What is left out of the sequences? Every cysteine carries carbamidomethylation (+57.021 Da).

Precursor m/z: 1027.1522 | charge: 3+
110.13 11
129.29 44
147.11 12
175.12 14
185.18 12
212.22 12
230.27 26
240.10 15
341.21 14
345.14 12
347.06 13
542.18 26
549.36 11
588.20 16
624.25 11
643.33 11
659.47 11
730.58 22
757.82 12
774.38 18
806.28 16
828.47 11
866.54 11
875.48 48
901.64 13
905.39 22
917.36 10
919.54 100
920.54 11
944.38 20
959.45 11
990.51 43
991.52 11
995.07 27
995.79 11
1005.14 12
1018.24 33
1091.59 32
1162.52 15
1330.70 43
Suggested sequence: TKDNEWAVYTHDSSDPAATAPTTASTTLK (90%)
Modified residues: none; Formula: C132H203N35O50; Error: -2.3 ppm; Matched intensity: 59%; Cleavages seen: 10 of 28; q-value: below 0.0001; Observed mass: 3078.435 Da
Matched peaks:
m/z 110.13: imm(H)
m/z 147.11: y1
m/z 230.27: b4²⁺ or b2
m/z 345.14: b3
m/z 549.36: y5
m/z 588.20: b5
m/z 757.82: y16-H2O²⁺
m/z 774.38: b6 or b13²⁺
m/z 866.54: b15-H2O²⁺
m/z 875.48: b15²⁺
m/z 919.54: y9
m/z 920.54: y9 isotope
m/z 944.38: b8
m/z 959.45: b17²⁺
m/z 990.51: y10
m/z 991.52: y10 isotope
m/z 995.07: b18²⁺
m/z 1091.59: y11
m/z 1162.52: y12
m/z 1330.70: y14

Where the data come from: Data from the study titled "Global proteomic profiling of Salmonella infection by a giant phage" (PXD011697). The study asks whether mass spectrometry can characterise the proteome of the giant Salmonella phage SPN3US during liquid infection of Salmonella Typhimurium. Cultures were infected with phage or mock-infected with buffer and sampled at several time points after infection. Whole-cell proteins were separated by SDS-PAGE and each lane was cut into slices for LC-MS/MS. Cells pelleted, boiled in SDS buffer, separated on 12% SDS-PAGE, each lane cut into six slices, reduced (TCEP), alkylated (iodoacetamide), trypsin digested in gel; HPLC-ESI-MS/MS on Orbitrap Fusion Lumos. Experimental condition: organism: Salmonella enterica serovar Typhimurium; material: cells; medium: M9CA medium with glucose. Enzyme: trypsin. Which instrument? Orbitrap Fusion Lumos. Fragments were measured at unit resolution, so match them within 0.5 m/z.